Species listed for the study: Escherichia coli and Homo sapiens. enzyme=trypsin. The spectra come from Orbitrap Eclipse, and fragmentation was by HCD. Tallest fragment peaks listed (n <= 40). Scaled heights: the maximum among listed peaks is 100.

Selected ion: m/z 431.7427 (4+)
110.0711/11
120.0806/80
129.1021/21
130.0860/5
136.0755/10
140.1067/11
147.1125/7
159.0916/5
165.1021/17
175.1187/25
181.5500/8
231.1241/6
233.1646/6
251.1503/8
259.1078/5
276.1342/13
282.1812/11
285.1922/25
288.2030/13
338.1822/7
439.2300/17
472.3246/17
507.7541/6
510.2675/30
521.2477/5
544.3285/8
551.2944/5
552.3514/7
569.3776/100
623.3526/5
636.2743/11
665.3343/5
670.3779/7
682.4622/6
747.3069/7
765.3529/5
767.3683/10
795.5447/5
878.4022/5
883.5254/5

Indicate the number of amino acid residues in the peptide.
It has 14 residues.

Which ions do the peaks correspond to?
y1 +R 175.1187 | y2 +I 288.2030 | y3 +K[+56.0262] 472.3246 | y4 +P 569.3776 | y4²⁺ 285.1922 | y5 +L 682.4622 | y6 +L 795.5447 | b2 +FQ 276.1342 | y4-NH3 552.3514 | b2-NH3 259.1078 | internal HL 251.1503 | internal PK[+56.0262] 282.1812 | immonium H 110.0711 | immonium F 120.0806

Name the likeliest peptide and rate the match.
{"FQDTDGKHLLPK[+56.0262]IR": 0.90}